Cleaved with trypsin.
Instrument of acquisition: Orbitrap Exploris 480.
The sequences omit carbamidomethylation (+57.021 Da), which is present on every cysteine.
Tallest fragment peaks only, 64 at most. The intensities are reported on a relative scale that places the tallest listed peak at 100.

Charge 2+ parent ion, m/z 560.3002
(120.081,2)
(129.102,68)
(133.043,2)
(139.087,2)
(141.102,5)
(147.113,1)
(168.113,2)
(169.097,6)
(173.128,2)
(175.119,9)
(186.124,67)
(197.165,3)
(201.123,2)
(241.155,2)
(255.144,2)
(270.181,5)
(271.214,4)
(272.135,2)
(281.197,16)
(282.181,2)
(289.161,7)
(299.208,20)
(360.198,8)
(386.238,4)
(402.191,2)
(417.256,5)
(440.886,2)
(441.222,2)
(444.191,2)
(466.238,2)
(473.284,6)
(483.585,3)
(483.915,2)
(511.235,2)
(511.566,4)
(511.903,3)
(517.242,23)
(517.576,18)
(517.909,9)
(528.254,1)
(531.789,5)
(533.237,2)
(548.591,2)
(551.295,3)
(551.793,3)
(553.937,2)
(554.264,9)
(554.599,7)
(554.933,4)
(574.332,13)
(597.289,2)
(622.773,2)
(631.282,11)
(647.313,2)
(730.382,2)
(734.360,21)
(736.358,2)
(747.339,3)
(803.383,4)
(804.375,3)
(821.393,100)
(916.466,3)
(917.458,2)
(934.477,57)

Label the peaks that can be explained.
175.119  y1
289.161  y2
360.198  y3
473.284  y4
574.332  y5
734.360  y6
821.393  y7
934.477  y8
531.789  y9^2+
186.124  b2
299.208  b3
386.238  b4
647.313  b6
272.135  y2-17
803.383  y7-18
402.191  y7-18^2+
916.466  y8-18
917.458  y8-17
168.113  b2-18
169.097  b2-17
281.197  b3-18
282.181  b3-17
271.214  a3
551.295  precursor-18^2+
173.128  internal IS-28
201.123  internal IS
133.043  imm. C(cam)
551.793  precursor-18^2+ isotope

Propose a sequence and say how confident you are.
GKISCTIANR
Confidence in the match: 0.99

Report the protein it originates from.
Fibronectin (fn1a, A0A8C4H1X0), residues 123 to 132; it is shared, with other genes numbering 2.